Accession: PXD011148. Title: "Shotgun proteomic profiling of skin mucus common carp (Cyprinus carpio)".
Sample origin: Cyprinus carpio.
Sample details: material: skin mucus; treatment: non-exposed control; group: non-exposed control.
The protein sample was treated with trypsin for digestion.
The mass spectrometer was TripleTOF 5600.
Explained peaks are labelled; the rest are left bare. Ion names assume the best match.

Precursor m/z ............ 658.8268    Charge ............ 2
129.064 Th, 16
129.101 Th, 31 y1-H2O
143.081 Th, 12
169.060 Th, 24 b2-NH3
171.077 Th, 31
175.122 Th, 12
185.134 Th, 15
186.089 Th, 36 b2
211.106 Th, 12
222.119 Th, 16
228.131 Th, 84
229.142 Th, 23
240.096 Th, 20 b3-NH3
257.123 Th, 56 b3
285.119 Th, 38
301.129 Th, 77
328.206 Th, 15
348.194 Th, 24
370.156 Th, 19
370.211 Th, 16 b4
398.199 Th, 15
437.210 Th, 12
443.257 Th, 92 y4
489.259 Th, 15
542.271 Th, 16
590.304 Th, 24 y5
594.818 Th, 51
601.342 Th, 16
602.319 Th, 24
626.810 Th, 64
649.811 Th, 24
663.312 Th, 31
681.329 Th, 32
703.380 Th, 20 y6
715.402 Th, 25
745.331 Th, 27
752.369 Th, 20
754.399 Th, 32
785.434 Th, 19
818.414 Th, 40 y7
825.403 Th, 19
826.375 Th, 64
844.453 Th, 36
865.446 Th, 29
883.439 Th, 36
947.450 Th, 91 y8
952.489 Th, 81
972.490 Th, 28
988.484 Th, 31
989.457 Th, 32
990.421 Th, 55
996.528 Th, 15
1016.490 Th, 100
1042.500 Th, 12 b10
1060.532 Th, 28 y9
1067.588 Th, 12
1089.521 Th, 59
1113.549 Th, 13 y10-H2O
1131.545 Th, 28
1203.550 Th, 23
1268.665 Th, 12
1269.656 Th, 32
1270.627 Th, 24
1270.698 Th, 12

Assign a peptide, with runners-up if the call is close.
GQAIEDLM[+15.9949]PAQK 99%

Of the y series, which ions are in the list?
y4, y5, y6, y7, y8 and y9.